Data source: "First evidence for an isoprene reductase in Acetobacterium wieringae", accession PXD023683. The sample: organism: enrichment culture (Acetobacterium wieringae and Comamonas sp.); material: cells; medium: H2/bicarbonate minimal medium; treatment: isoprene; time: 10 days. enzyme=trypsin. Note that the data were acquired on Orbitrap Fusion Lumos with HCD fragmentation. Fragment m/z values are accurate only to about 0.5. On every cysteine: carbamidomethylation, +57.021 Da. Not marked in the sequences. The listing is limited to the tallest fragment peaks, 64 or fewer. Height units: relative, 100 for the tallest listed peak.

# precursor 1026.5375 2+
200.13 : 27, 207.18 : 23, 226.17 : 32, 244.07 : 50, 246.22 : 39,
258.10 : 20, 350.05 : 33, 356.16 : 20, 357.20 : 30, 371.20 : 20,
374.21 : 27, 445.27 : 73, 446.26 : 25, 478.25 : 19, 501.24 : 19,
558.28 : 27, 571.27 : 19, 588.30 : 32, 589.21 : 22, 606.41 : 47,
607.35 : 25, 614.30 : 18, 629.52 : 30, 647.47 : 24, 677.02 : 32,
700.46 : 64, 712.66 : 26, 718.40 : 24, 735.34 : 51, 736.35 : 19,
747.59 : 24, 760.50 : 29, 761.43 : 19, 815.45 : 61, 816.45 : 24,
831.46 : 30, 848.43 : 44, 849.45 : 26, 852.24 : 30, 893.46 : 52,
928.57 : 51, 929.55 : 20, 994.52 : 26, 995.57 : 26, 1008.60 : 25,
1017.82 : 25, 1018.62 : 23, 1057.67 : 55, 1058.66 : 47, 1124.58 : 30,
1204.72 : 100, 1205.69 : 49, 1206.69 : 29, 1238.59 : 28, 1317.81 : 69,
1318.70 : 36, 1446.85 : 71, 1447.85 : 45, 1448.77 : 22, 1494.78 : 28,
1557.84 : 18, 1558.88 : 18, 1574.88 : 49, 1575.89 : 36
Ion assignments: 207.18 a2, 246.22 y2, 350.05 b3, 356.16 y3-H2O, 357.20 y3-NH3, 374.21 y3, 445.27 y4, 446.26 y4 13C, 478.25 b4, 558.28 y5, 588.30 b5-H2O, 606.41 b5, 607.35 b5 13C, 629.52 y6, 677.02 b11++, 700.46 y7, 712.66 b12++, 718.40 b6-NH3, 735.34 b6, 736.35 b6 13C, 815.45 y8, 816.45 y8 13C, 831.46 b7-NH3, 848.43 b7, 849.45 b7 13C, 852.24 y15++, 928.57 y9, 929.55 y9 13C, 995.57 b8, 1017.82 prec-H2O++, 1057.67 y10, 1124.58 b9, 1204.72 y11, 1205.69 y11 13C, 1317.81 y12, 1318.70 y12 13C, 1446.85 y13, 1447.85 y13 13C, 1494.78 b13, 1557.84 y14-NH3, 1558.88 y14-NH3 13C, 1574.88 y14, 1575.89 y14 13C
Assignment: SFDKQELFEIDAAIAQVK
P(correct): 99%
Mass error: +1.4 ppm; Bond coverage: 14 of 17; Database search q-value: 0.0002; Residues whose order the peaks leave open: S1-D3, V17-K18